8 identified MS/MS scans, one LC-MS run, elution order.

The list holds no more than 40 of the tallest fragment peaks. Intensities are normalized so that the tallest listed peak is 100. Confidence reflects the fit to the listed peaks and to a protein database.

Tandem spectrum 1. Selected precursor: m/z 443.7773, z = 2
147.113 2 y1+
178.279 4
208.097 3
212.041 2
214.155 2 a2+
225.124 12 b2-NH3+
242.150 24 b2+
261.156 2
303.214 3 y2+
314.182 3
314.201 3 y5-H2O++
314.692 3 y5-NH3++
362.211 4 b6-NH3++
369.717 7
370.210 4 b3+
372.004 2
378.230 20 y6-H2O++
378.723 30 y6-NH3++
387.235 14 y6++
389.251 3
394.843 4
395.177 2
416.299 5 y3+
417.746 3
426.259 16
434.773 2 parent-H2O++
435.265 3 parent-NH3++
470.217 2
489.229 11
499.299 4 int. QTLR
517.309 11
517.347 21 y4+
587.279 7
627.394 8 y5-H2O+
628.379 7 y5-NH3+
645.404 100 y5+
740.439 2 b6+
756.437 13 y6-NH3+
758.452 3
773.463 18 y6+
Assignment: LQQTLRK (very high)
Error: +0.5 ppm; Explained intensity: 78%

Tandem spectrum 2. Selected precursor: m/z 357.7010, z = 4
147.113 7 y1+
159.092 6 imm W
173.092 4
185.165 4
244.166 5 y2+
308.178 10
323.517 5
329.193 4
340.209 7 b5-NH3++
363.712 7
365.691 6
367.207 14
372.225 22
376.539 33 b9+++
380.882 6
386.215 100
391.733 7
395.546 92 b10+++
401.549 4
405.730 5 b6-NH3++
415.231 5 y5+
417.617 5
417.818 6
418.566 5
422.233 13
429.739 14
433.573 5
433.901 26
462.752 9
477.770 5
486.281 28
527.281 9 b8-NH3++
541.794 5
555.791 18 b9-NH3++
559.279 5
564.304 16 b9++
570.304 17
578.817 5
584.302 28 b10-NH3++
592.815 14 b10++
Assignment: VRRQRMWGGGPK (high)
Error: +1.5 ppm; Explained intensity: 42%

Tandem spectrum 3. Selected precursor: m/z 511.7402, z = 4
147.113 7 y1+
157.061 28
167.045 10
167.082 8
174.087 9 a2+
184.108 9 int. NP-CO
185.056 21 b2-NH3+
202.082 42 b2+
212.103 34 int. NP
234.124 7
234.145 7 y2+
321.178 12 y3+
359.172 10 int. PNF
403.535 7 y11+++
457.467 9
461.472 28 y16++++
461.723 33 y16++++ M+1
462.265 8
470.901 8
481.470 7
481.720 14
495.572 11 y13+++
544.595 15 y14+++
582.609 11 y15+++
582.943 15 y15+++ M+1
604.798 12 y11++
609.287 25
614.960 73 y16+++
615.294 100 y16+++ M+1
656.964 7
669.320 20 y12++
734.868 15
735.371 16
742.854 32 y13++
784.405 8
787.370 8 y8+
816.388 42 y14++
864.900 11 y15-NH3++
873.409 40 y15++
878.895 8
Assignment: SNPNFFEQRHGGSHQSSK (very high)
Error: +0.5 ppm; Explained intensity: 77%; Species: Homo sapiens

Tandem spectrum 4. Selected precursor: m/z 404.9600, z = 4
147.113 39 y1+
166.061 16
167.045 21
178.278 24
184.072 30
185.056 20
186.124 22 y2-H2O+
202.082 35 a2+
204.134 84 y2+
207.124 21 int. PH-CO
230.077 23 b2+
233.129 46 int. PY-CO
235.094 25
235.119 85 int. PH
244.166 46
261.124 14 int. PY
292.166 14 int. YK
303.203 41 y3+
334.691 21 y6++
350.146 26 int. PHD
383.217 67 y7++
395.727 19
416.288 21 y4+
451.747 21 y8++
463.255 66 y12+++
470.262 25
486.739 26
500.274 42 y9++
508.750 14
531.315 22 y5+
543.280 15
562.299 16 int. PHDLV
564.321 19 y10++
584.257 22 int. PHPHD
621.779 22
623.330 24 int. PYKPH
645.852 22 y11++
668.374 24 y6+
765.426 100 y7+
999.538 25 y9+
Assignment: NDPYKPHPHDLVGK (very high)
Error: +0.1 ppm; Explained intensity: 76%

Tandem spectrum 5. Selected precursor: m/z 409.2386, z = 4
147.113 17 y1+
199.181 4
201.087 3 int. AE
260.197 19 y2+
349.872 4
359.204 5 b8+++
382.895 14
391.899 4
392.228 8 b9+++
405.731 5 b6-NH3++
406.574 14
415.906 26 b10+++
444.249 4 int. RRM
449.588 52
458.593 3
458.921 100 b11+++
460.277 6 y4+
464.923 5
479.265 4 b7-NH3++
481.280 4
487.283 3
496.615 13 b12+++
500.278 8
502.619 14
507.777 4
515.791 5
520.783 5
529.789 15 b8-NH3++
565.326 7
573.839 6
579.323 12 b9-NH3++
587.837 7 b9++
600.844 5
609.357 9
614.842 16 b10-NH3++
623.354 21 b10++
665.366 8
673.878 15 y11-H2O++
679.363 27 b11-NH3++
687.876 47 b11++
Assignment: LRRMNRFTVAELK (high)
Error: +0.4 ppm; Explained intensity: 67%

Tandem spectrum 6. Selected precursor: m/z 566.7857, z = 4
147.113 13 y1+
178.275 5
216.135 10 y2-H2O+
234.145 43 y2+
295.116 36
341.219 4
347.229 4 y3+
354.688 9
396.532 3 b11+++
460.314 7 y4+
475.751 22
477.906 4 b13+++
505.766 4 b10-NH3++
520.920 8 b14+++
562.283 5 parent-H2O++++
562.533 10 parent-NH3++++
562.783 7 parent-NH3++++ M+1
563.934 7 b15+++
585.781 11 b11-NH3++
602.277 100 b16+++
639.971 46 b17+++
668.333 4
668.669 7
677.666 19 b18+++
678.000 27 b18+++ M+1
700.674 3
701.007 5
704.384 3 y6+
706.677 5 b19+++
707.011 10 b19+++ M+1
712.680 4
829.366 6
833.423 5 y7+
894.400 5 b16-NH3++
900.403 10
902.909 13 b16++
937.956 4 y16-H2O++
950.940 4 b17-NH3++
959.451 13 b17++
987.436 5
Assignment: SRAGRASRANC[+57.0215]PFEEDLISK (high)
Error: +0.4 ppm; Explained intensity: 76%; Species: Homo sapiens

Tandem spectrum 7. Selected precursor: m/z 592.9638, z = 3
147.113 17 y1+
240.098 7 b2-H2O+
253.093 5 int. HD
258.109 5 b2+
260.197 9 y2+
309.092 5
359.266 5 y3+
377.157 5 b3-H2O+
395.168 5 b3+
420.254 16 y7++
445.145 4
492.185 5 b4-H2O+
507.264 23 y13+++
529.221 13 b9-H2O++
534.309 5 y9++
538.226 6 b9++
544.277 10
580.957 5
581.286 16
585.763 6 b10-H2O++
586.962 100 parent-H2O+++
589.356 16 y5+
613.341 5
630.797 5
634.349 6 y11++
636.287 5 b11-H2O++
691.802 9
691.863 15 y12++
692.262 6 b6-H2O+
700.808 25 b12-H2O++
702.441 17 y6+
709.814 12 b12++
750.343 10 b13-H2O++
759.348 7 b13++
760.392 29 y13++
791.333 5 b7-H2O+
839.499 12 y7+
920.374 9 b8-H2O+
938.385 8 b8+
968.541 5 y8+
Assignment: EQHDAEVEHLTEVLK (very high)
Error: +0.3 ppm; Explained intensity: 88%; Species: Homo sapiens

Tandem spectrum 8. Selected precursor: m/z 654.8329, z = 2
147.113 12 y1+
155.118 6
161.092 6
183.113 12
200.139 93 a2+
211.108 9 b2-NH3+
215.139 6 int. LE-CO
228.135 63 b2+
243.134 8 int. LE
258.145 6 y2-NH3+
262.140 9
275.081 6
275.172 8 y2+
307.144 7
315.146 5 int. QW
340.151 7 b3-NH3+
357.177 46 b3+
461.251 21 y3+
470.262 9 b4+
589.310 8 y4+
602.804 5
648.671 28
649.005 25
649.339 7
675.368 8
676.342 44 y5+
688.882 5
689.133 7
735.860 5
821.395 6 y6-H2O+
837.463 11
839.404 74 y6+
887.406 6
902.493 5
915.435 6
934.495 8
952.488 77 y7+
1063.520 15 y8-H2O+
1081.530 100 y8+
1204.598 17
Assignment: NLELYSQWQK (very high)
Error: +0.2 ppm; Explained intensity: 77%; Species: Homo sapiens

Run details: The study covers Homo sapiens and Mus musculus. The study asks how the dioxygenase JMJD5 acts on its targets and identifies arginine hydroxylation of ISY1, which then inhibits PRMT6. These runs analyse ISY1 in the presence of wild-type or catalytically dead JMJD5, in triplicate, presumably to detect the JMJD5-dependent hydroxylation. Digestion: trypsin. MS instrument: Orbitrap Fusion Lumos | fragmentation: HCD.